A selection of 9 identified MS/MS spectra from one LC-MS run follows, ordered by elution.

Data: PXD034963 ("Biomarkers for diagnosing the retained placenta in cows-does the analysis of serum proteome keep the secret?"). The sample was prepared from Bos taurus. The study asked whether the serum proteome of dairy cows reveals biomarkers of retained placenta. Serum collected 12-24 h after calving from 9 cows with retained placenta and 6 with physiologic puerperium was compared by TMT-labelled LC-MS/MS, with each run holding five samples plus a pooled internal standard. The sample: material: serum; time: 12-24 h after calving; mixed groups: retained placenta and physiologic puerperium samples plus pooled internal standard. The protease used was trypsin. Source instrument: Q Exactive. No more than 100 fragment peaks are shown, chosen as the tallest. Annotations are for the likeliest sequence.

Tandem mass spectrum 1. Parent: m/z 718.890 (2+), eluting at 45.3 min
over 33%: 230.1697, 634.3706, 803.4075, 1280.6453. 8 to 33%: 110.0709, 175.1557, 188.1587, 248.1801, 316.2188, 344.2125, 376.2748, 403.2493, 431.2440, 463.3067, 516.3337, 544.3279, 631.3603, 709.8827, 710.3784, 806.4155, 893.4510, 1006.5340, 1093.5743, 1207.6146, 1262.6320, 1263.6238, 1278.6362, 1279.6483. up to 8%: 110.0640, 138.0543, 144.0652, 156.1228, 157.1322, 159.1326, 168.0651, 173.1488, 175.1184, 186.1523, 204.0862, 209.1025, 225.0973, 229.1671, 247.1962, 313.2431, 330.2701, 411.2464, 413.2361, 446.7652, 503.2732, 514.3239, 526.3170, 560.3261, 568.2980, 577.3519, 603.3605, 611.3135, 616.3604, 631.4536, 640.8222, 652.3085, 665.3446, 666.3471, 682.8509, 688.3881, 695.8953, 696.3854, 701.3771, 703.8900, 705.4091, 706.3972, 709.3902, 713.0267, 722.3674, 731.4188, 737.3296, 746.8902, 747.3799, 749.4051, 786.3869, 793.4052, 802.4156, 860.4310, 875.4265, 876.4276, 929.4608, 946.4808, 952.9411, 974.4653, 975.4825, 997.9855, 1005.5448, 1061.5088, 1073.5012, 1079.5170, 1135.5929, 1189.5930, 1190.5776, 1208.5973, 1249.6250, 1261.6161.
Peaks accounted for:
376.2748: y(1) +K(tmt)
463.3067: y(2) +S
577.3519: y(3) +N
634.3706: y(4) +G
806.4155: y(6) +GD
893.4510: y(7) +S
1006.5340: y(8) +L
1093.5743: y(9) +S
344.2125: b(1) +(tmt)-N
431.2440: b(2) +S
544.3279: b(3) +L
631.3603: b(4) +S
688.3881: b(5) +G
803.4075: b(6) +D
860.4310: b(7) +G
974.4653: b(8) +N
1061.5088: b(9) +S
560.3261: y(3)-NH3
616.3604: y(4)-H2O
876.4276: y(7)-NH3
413.2361: b(2)-H2O
526.3170: b(3)-H2O
786.3869: b(6)-NH3
316.2188: a(1)
403.2493: a(2)
516.3337: a(3)
603.3605: a(4)
946.4808: a(8)
709.8827: prec-H2O++
710.3784: prec-NH3++
230.1697: cleaved tag
Sequence: (tmt)-NSLSGDGNSK(tmt)
Estimated confidence: 99%
Elemental formula: C53[13C]8H103N15[15N]2O22 | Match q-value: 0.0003

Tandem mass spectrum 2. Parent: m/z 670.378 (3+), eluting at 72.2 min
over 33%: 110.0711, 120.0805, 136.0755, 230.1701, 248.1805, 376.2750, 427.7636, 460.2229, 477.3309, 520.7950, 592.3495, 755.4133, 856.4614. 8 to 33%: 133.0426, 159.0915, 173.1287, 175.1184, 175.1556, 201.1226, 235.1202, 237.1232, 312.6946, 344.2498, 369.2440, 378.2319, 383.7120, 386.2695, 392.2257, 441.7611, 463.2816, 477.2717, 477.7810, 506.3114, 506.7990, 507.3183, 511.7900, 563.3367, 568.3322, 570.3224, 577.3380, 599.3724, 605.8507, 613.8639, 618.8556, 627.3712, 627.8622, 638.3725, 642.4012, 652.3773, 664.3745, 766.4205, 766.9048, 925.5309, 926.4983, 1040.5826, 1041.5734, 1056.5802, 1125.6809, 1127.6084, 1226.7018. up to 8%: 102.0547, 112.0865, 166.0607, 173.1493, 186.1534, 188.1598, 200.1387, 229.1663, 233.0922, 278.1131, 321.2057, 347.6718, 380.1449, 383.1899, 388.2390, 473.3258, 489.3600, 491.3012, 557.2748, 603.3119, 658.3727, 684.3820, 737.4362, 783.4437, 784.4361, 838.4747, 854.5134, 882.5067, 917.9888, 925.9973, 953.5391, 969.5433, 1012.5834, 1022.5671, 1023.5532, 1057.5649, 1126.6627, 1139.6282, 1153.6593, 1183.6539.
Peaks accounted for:
376.2750: y(1) +K(tmt)
592.3495: y(3) +DT
755.4133: y(4) +Y
856.4614: y(5) +T
969.5433: y(6) +L
1056.5802: y(7) +S
1127.6084: y(8) +A
386.2695: b(1) +(tmt)-R
783.4437: b(4) +PWN
392.2257: b(4)++
882.5067: b(5) +V
441.7611: b(5)++
953.5391: b(6) +A
477.2717: b(6)++
1040.5826: b(7) +S
520.7950: b(7)++
1153.6593: b(8) +L
577.3380: b(8)++
627.8622: b(9)++ +T
766.9048: b(11)++ +YD
652.3773: b(3)-NH3
766.4205: b(4)-NH3
383.7120: b(4)-NH3++
1022.5671: b(7)-H2O
1023.5532: b(7)-NH3
511.7900: b(7)-H2O++
568.3322: b(8)-H2O++
618.8556: b(9)-H2O++
854.5134: a(5)
1012.5834: a(7)
664.3745: prec-H2O+++
173.1287: internal SL-CO
201.1226: internal SL
380.1449: internal TYD
112.0865: Imm-R-NH3
136.0755: Imm-Y
159.0915: Imm-W
230.1701: cleaved tag
Sequence: (tmt)-RPWNVASLTYDTK(tmt)
Estimated confidence: 99%
Elemental formula: C86[13C]8H147N21[15N]2O25 | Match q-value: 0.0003

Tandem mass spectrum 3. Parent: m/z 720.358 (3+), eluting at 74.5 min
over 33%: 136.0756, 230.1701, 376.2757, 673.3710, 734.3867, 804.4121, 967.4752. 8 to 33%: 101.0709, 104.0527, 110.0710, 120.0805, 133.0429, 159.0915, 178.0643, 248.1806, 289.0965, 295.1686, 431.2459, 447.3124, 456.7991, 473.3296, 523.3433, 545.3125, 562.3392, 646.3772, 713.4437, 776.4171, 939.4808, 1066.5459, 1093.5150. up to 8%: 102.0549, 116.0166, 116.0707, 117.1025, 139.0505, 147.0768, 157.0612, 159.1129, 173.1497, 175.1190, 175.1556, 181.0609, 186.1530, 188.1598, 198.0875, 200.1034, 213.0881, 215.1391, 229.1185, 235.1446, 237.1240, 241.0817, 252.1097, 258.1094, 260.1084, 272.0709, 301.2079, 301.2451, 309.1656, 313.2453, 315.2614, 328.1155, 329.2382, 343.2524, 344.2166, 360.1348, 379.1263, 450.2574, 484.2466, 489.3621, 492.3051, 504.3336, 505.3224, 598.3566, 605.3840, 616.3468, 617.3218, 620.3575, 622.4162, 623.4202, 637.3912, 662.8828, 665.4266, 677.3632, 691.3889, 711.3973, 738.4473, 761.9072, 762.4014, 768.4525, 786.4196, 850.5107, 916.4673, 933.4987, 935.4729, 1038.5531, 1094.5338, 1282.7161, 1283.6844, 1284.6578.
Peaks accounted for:
376.2757: y(1) +K(tmt)
447.3124: y(2) +A
562.3392: y(3) +D
677.3632: y(4) +D
734.3867: y(5) +G
1093.5150: y(8) +C(cam)QA
343.2524: b(1) +(tmt)-L
545.3125: b(3) +SD
616.3468: b(4) +A
673.3710: b(5) +G
804.4121: b(6) +M
967.4752: b(7) +Y
1066.5459: b(8) +V
315.2614: a(1)
776.4171: a(6)
939.4808: a(7)
1038.5531: a(8)
200.1034: internal QA
260.1084: internal VC(cam)
289.0965: internal C(cam)Q
360.1348: internal C(cam)QA
101.0709: Imm-Q
104.0527: Imm-M
133.0429: Imm-C(cam)
136.0756: Imm-Y
230.1701: cleaved tag
Sequence: (tmt)-LSDAGMYVC(cam)QAGDDAK(tmt)
Estimated confidence: 99%
Elemental formula: C85[13C]8H149N21[15N]2O31S2 | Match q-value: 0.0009

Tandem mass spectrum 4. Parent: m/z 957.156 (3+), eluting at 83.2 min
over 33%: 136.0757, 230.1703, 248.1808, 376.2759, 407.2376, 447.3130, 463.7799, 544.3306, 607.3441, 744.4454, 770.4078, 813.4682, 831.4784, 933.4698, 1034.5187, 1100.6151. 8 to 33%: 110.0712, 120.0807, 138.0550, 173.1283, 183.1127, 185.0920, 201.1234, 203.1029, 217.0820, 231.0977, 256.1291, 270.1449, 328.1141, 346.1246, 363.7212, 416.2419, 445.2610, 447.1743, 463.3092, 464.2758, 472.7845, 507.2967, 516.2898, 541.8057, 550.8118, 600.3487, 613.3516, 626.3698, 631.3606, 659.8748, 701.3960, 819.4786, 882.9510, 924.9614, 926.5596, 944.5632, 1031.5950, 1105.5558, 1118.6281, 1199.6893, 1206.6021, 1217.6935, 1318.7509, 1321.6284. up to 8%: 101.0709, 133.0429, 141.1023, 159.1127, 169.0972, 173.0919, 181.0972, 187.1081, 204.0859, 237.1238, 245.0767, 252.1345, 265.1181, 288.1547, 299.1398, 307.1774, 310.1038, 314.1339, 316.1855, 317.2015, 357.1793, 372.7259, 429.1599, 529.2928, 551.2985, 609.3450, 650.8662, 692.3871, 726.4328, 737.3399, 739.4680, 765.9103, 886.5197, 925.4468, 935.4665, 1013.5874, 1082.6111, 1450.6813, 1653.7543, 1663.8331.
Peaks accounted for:
376.2759: y(1) +K(tmt)
447.3130: y(2) +A
607.3441: y(3) +C(cam)
770.4078: y(4) +Y
933.4698: y(5) +Y
1034.5187: y(6) +T
1105.5558: y(7) +A
1206.6021: y(8) +T
1321.6284: y(9) +D
1450.6813: y(10) +E
317.2015: b(1) +(tmt)-S
445.2610: b(2) +Q
544.3306: b(3) +V
631.3606: b(4) +S
744.4454: b(5) +L
831.4784: b(6) +S
944.5632: b(7) +L
1031.5950: b(8) +S
1118.6281: b(9) +S
1217.6935: b(10) +V
1318.7509: b(11) +T
613.3516: b(4)-H2O
726.4328: b(5)-H2O
813.4682: b(6)-H2O
926.5596: b(7)-H2O
1013.5874: b(8)-H2O
1100.6151: b(9)-H2O
1199.6893: b(10)-H2O
159.1127: internal VS-CO
169.0972: internal VS-H2O
173.0919: internal TA
173.1283: internal SL-CO
183.1127: internal SL-H2O
185.0920: internal TT-H2O
187.1081: internal VS
201.1234: internal SL
203.1029: internal TT
217.0820: internal DT
231.0977: internal TE
237.1238: internal TY-CO
245.0767: internal ED
265.1181: internal TY
270.1449: internal SLS-H2O
288.1547: internal SLS
328.1141: internal TED-H2O
346.1246: internal TED
447.1743: internal TTED
101.0709: Imm-Q
133.0429: Imm-C(cam)
136.0757: Imm-Y
230.1703: cleaved tag
Sequence: (tmt)-SQVSLSLSSVTTEDTATYYC(cam)AK(tmt)
Estimated confidence: 99%
Elemental formula: C118[13C]8H203N27[15N]2O44S | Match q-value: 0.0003

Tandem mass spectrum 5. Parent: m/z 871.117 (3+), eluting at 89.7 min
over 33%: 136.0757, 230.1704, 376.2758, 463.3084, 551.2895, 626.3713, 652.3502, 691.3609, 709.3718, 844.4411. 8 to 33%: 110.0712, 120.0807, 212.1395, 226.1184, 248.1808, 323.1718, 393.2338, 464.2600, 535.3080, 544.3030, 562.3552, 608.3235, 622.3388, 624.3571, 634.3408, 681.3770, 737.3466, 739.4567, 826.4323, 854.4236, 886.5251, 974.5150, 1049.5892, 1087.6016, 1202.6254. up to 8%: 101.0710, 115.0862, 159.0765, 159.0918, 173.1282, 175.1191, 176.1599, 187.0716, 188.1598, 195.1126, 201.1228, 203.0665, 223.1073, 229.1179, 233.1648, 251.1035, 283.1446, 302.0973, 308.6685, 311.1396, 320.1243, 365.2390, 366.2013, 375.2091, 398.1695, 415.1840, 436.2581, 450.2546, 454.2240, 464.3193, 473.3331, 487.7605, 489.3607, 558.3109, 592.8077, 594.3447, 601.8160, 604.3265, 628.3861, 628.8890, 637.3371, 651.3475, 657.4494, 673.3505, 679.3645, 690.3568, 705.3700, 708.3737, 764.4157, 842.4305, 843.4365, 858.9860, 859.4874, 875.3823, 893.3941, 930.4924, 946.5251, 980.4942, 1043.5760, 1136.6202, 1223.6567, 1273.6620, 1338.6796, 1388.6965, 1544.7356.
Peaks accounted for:
376.2758: y(1) +K(tmt)
463.3084: y(2) +S
626.3713: y(3) +Y
739.4567: y(4) +L
886.5251: y(5) +F
1049.5892: y(6) +Y
1136.6202: y(7) +S
1223.6567: y(8) +S
1338.6796: y(9) +D
980.4942: y(15)++
393.2338: b(1) +(tmt)-Y
450.2546: b(2) +G
652.3502: b(4) +TT
974.5150: b(7) +PPQ
1087.6016: b(8) +L
1202.6254: b(9) +D
1273.6620: b(10) +A
1388.6965: b(11) +D
634.3408: b(4)-H2O
1544.7356: b(13)-H2O
365.2390: a(1)
624.3571: a(4)
946.5251: a(7)
159.0765: internal GT
187.0716: internal DA
195.1126: internal PP
201.1228: internal LD-CO
203.0665: internal DS
223.1073: internal SY-CO
226.1184: internal PQ
229.1179: internal LD
251.1035: internal SY
283.1446: internal YF-CO
302.0973: internal DAD
311.1396: internal YF
323.1718: internal PPQ
398.1695: internal SYF
415.1840: internal LDAD
436.2581: internal PPQL
101.0710: Imm-Q
120.0807: Imm-F
136.0757: Imm-Y
230.1704: cleaved tag
Sequence: (tmt)-YGTTPPQLDADSSYFLYSK(tmt)
Estimated confidence: 99%
Elemental formula: C115[13C]8H181N23[15N]2O37 | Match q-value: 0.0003

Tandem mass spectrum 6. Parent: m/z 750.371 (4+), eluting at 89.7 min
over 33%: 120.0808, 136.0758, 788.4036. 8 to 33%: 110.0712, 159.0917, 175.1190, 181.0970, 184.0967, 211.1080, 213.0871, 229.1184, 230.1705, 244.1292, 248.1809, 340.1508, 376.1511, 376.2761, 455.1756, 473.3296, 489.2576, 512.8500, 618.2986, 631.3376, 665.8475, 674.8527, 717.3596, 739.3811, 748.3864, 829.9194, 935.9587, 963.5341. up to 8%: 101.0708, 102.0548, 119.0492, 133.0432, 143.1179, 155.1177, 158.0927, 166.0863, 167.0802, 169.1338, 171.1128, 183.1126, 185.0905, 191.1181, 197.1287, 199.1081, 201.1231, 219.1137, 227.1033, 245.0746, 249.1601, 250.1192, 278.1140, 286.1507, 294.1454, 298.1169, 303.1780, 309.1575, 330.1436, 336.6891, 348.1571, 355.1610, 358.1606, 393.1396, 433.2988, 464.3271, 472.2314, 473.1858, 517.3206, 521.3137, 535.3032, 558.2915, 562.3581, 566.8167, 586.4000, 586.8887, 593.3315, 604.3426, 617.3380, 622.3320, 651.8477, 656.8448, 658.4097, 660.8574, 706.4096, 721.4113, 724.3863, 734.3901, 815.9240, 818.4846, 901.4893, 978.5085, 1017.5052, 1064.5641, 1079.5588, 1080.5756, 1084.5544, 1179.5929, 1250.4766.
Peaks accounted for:
175.1190: y(1) +R
303.1780: y(2) +Q
489.2576: y(3) +W
618.2986: y(4) +E
717.3596: y(5) +V
788.4036: y(6) +A
901.4893: y(7) +I
1064.5641: y(8) +Y
1179.5929: y(9) +D
517.3206: b(3) +(tmt)-STV
604.3426: b(4) +S
818.4846: b(6) +LT
978.5085: b(7) +C(cam)
158.0927: y(1)-NH3
286.1507: y(2)-NH3
472.2314: y(3)-NH3
348.1571: internal M(ox)VT
376.1511: internal YPD
101.0708: Imm-Q
102.0548: Imm-E
120.0808: Imm-F
133.0432: Imm-C(cam)
136.0758: Imm-Y
159.0917: Imm-W
230.1705: cleaved tag
Sequence: (tmt)-STVSLTC(cam)M(ox)VTSFYPDYIAVEWQR
Estimated confidence: 99%
Elemental formula: C132[13C]4H205N30[15N]O41S2 | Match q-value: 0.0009

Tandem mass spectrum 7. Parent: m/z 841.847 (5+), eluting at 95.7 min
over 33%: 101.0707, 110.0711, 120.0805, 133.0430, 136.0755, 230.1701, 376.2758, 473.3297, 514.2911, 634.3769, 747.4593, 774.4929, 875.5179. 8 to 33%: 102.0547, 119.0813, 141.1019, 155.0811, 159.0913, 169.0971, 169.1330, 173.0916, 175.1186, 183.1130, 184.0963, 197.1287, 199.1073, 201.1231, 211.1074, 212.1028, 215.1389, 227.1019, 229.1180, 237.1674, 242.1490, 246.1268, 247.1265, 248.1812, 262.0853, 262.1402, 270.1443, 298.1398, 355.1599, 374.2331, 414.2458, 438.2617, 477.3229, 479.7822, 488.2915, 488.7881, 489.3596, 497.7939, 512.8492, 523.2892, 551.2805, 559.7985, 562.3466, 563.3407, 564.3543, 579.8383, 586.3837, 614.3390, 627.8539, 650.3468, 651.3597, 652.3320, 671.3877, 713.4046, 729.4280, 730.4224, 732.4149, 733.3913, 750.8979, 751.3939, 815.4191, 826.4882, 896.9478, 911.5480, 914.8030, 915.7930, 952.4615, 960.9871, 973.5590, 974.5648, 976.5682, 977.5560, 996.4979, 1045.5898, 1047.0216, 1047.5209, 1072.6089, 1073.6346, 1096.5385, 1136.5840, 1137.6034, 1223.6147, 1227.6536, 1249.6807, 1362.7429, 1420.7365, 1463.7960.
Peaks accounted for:
376.2758: y(1) +K(tmt)
477.3229: y(2) +T
564.3543: y(3) +S
774.4929: y(5) +PI
911.5480: y(6) +H
614.3390: y(9)++ +GC(cam)V
750.8979: y(11)++ +C(cam)L
815.4191: y(12)++ +E
896.9478: y(13)++ +Y
960.9871: y(14)++ +Q
996.4979: y(15)++ +A
1047.0216: y(16)++ +T
914.8030: y(23)+++
563.3407: b(3) +(tmt)-FSV
634.3769: b(4) +A
747.4593: b(5) +I
875.5179: b(6) +Q
976.5682: b(7) +T
1136.5840: b(8) +C(cam)
1249.6807: b(9) +L
1463.7960: b(11) +IT
952.4615: y(14)-NH3++
141.1019: internal PA-CO
155.0811: internal GP
169.0971: internal PA
169.1330: internal PV-CO
173.0916: internal TA
183.1130: internal VT-H2O
197.1287: internal PV
199.1073: internal TP
201.1231: internal VT
215.1389: internal IT
242.1490: internal IQ
262.0853: internal TC(cam)
270.1443: internal TPA
298.1398: internal PAE
355.1599: internal PAEG
551.2805: internal PAEGPV
101.0707: Imm-Q
102.0547: Imm-E
110.0711: Imm-H
120.0805: Imm-F
133.0430: Imm-C(cam)
136.0755: Imm-Y
230.1701: cleaved tag
751.3939: y(11)++ isotope
1047.5209: y(16)++ isotope
Sequence: (tmt)-FSVAIQTC(cam)LITPAEGPVVTAQYEC(cam)LGC(cam)VHPISTK(tmt)
Estimated confidence: 99%
Elemental formula: C181[13C]8H304N44[15N]2O55S3 | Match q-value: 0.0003

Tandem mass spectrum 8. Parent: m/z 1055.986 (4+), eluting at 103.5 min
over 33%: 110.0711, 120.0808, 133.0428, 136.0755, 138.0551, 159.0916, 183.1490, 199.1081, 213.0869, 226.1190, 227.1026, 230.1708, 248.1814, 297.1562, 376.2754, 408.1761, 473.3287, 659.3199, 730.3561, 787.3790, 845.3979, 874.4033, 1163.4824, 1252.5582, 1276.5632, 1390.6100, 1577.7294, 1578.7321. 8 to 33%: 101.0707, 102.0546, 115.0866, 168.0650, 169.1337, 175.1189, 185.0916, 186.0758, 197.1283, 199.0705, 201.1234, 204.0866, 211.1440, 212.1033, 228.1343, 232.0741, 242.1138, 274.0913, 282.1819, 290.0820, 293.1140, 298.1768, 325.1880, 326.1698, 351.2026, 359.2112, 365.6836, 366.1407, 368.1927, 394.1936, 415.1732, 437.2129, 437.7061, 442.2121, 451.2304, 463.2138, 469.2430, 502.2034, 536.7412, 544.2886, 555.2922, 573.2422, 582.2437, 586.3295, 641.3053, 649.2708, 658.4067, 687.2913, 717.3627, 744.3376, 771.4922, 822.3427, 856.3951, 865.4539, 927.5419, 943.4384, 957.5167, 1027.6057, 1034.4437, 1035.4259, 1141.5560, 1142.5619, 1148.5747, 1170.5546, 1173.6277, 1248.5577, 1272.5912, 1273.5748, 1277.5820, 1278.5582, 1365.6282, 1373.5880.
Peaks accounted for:
408.1761: y(3) +PEY
822.3427: y(7)
1252.5582: y(11)
1365.6282: y(12) +L
1577.7294: y(14) +PD
359.2112: b(1) +(tmt)-E
544.2886: b(3) +GQ
659.3199: b(4) +D
730.3561: b(5) +A
787.3790: b(6) +G
874.4033: b(7) +S
1034.4437: b(8) +C(cam)
1163.4824: b(9) +E
1276.5632: b(10) +I
1390.6100: b(11) +N
293.1140: y(2)-H2O
641.3053: b(4)-H2O
856.3951: b(7)-H2O
1373.5880: b(11)-NH3
282.1819: internal PLA
297.1562: internal PQA
325.1880: internal INP
326.1698: internal PDL
368.1927: internal PQAA
415.1732: internal HGGY
442.2121: internal PLAC(cam)
469.2430: internal PQAAT
555.2922: internal PLAC(cam)L
101.0707: Imm-Q
102.0546: Imm-E
110.0711: Imm-H
120.0808: Imm-F
133.0428: Imm-C(cam)
136.0755: Imm-Y
230.1708: cleaved tag
1578.7321: y(14) isotope
Sequence: (tmt)-EGQDAGSC(cam)EINPLAC(cam)LPQAATC(cam)APDLPVFSHGGYPEY
Estimated confidence: 90%
Elemental formula: C180[13C]4H275N46[15N]O61S3 | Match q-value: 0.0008

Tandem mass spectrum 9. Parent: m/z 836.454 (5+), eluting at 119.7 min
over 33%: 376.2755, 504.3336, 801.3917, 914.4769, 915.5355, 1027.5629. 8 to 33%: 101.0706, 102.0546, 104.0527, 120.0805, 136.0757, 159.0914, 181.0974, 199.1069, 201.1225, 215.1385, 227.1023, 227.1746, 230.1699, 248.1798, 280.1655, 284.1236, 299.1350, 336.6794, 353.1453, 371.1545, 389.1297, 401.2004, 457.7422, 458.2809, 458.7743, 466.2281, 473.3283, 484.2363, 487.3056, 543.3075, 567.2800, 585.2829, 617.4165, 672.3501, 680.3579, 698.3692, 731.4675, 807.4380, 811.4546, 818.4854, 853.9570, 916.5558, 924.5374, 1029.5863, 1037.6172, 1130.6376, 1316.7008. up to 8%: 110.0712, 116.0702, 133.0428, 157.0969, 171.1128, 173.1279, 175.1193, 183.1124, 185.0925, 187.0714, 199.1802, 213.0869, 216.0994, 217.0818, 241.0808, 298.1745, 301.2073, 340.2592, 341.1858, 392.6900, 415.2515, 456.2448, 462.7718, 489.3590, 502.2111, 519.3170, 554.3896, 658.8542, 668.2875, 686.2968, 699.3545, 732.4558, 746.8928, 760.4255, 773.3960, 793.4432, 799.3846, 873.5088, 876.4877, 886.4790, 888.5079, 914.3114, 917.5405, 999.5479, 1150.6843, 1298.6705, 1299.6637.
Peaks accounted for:
376.2755: y(1) +K(tmt)
504.3336: y(2) +Q
617.4165: y(3) +I
731.4675: y(4) +N
818.4854: y(5) +S
458.2809: y(6)++ +P
1029.5863: y(7) +N
1130.6376: y(8) +T
1316.7008: y(10) +GE
658.8542: y(10)++
807.4380: y(13)++ +PTV
301.2073: b(1) +(tmt)-A
415.2515: b(2) +N
543.3075: b(3) +Q
672.3501: b(4) +E
801.3917: b(5) +E
914.4769: b(6) +L
1027.5629: b(7) +L
487.3056: y(2)-NH3
1299.6637: y(10)-NH3
773.3960: a(5)
886.4790: a(6)
157.0969: internal VG
171.1128: internal PT-CO
173.1279: internal SI-CO
181.0974: internal PT-H2O
183.1124: internal SI-H2O
185.0925: internal PS
187.0714: internal EG
199.1069: internal PT
199.1802: internal LL-CO
201.1225: internal SI
213.0869: internal DP
215.1385: internal IT
216.0994: internal TN
217.0818: internal TD
227.1023: internal PE
227.1746: internal LL
280.1655: internal PTV-H2O
284.1236: internal PEG
298.1745: internal PTV
299.1350: internal NPS
340.2592: internal LII
371.1545: internal PEGS
389.1297: internal TDGD
484.2363: internal PEGSI
101.0706: Imm-Q
102.0546: Imm-E
230.1699: cleaved tag
Sequence: (tmt)-ANQEELLPEGSITLIILLTDGDPTVGETNPSNIQK(tmt)
Estimated confidence: 99%
Elemental formula: C177[13C]8H307N43[15N]2O63 | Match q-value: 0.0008